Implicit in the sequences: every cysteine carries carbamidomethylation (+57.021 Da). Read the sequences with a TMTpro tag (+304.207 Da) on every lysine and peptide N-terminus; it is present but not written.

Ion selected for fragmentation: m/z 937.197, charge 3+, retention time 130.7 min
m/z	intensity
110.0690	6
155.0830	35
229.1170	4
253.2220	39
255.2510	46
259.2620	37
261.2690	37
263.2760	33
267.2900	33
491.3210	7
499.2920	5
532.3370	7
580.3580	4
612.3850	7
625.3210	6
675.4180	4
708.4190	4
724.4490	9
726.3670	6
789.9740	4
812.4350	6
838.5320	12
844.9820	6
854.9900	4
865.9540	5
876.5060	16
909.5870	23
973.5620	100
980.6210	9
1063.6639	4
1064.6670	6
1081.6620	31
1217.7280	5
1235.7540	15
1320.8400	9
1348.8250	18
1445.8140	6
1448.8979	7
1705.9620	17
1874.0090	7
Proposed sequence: GHLLLAATPGLVEEMPPAQEK 99%
Modified residues: only the fixed ones; Molecular formula: C114[13C]14H211N27[15N]4O36S; Calculated mass: 2808.5705 Da; Intensity explained: 47%; Cleavages seen: 14 of 20; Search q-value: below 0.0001
Fragment annotation:
- 973.5620: y6
- 1081.6620: b8
- 909.5870: b6
- 1348.8250: b11
- 1705.9620: b14
- 876.5060: y5
- 1235.7540: b10
- 838.5320: b5
- 724.4490: b12^2+
- 980.6210: b7
- 612.3850: b3
- 532.3370: b8-18^2+
- 625.3210: int. PGLVEE
- 110.0690: Imm-H
- 1217.7280: b10-18
- 499.2920: b2
- 708.4190: y3
- 580.3580: y2
- 229.1170: int. VE
- 1063.6639: b8-18

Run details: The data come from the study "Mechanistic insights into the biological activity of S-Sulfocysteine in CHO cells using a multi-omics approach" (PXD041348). Sample origin: Cricetulus griseus. Sample details: run type: fraction series; strain: CHO-K1 GS; material: cells; extract: tryptic peptides, high pH reversed-phase fraction; fraction: fraction 3. enzyme=trypsin. These spectra were measured on timsTOF Pro.